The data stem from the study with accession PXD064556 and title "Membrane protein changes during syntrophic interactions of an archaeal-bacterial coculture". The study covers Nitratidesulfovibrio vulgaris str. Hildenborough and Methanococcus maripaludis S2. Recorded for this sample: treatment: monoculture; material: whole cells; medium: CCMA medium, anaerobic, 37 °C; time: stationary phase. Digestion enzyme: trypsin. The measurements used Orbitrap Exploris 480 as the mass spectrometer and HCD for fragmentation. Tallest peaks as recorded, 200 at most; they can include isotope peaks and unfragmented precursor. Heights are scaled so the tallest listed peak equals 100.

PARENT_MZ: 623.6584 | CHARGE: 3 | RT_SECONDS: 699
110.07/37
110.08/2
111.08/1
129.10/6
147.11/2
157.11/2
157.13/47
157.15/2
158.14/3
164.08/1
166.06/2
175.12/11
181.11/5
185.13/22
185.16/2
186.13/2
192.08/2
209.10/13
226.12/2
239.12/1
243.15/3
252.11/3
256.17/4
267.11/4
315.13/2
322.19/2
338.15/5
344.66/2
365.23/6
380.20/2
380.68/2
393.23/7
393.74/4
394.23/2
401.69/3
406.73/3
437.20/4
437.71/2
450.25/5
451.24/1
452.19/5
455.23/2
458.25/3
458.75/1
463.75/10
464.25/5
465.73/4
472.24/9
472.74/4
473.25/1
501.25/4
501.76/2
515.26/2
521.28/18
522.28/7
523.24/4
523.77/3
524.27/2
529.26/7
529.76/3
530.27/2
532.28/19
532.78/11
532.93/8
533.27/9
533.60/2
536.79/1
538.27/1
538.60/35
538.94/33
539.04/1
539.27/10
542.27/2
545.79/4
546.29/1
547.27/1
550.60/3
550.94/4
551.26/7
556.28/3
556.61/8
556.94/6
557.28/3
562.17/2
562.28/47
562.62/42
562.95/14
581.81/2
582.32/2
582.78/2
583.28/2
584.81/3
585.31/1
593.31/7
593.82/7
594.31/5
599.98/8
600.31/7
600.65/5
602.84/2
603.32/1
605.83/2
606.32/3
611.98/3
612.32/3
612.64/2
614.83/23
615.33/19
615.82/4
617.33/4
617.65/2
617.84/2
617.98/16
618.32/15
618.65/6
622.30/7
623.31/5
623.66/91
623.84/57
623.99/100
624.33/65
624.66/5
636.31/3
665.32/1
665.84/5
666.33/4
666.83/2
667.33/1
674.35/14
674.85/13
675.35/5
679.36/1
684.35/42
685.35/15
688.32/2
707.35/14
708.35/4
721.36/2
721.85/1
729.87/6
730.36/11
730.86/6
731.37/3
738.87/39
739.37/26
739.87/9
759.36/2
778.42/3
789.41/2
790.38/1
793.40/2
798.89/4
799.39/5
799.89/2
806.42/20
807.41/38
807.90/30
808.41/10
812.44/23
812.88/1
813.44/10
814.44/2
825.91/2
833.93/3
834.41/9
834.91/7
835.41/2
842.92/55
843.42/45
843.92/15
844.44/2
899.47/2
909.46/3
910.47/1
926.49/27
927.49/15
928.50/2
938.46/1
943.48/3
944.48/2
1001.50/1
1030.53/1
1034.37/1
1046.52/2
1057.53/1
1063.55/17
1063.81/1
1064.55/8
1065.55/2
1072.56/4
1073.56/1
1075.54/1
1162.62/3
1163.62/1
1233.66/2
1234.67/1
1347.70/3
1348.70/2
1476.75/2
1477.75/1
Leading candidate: AIAHENAVHNKYAQFR
Estimated probability: 99%
Matched intensity: 81%; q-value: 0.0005; From protein: Acetyl-CoA C-acetyltransferase (MMP1212, Q6LXY2); Protein positions: 168-183; Observed mass: 1867.953 Da; Peptide ends: one end was not made by the enzyme
Marked peaks: {"623.99": "prec^3+ isotope", "623.66": "prec^3+", "624.33": "prec^3+ 2nd isotope", "842.92": "y14^2+", "562.28": "y14^3+", "157.13": "a2", "843.42": "y14^2+ isotope", "684.35": "y5", "562.62": "y14^3+ isotope", "738.87": "y12^2+", "807.41": "y13^2+", "110.07": "H immonium", "538.60": "y13^3+", "538.94": "y13^3+ isotope", "807.90": "y13^2+ isotope", "926.49": "y7", "739.37": "y12^2+ isotope", "812.44": "y6", "185.13": "b2", "806.42": "b8", "532.28": "y8^2+", "521.28": "y4", "1063.55": "y8", "617.98": "prec-17^3+", "618.32": "prec-17^3+ isotope", "843.92": "y14^2+ 2nd isotope", "927.49": "y7 isotope", "685.35": "y5 isotope", "674.35": "y11^2+", "562.95": "y14^3+ 2nd isotope", "707.35": "b7", "209.10": "int(AH)", "674.85": "y11^2+ isotope", "730.36": "y12-17^2+", "532.78": "y8^2+ isotope", "175.12": "y1", "539.27": "y13^3+ 2nd isotope", "463.75": "y7^2+", "813.44": "y6 isotope", "808.41": "y13^2+ 2nd isotope", "834.41": "y14-17^2+", "472.24": "b9^2+", "739.87": "y12^2+ 2nd isotope", "599.98": "y15^3+", "1064.55": "y8 isotope", "834.91": "y14-17^2+ isotope", "593.31": "b11^2+", "600.31": "y15^3+ isotope", "529.26": "b10^2+", "393.23": "b4", "365.23": "a4", "729.87": "y12-18^2+", "618.65": "prec-17^3+ 2nd isotope", "730.86": "y12-17^2+ isotope", "181.11": "int(AH-28)", "675.35": "y11^2+ 2nd isotope", "665.84": "b12-18^2+", "464.25": "y7^2+ isotope", "452.19": "int(AHEN)", "799.39": "y13-17^2+ isotope", "450.25": "y3", "338.15": "int(AHE)", "617.33": "y10^2+", "267.11": "int(HE)", "472.74": "b9^2+ isotope", "708.35": "b7 isotope", "666.33": "b12-18^2+ isotope", "256.17": "b3", "798.89": "y13-17^2+", "529.76": "b10^2+ isotope", "1162.62": "y9", "943.48": "b9", "909.46": "y7-17", "158.14": "a2 isotope", "1347.70": "y11", "523.77": "y8-17^2+", "584.81": "b11-17^2+", "252.11": "int(HN)", "243.15": "int(NK)", "778.42": "a8", "636.31": "b6", "406.73": "y6^2+", "833.93": "y14-18^2+", "731.37": "y12-17^2+ 2nd isotope", "322.19": "y2", "617.65": "prec-18^3+", "1476.75": "y12", "582.32": "y9^2+ isotope", "928.50": "y7 2nd isotope", "524.27": "y8-17^2+ isotope", "835.41": "y14-17^2+ 2nd isotope", "186.13": "b2 isotope", "581.81": "y9^2+", "1348.70": "y11 isotope", "944.48": "b9 isotope", "666.83": "b12-18^2+ 2nd isotope", "1233.66": "y10", "899.47": "y15^2+", "530.27": "b10^2+ 2nd isotope", "157.11": "y1-18", "799.89": "y13-17^2+ 2nd isotope", "1046.52": "y8-17", "1065.55": "y8 2nd isotope", "315.13": "int(ENA)", "455.23": "y7-17^2+", "585.31": "b11-17^2+ isotope", "679.36": "a7", "910.47": "y7-17 isotope", "1163.62": "y9 isotope", "239.12": "int(HE-28)", "111.08": "H immonium isotope", "473.25": "b9^2+ 2nd isotope", "1057.53": "b10", "667.33": "b12-18^2+ 3rd isotope", "1477.75": "y12 isotope"}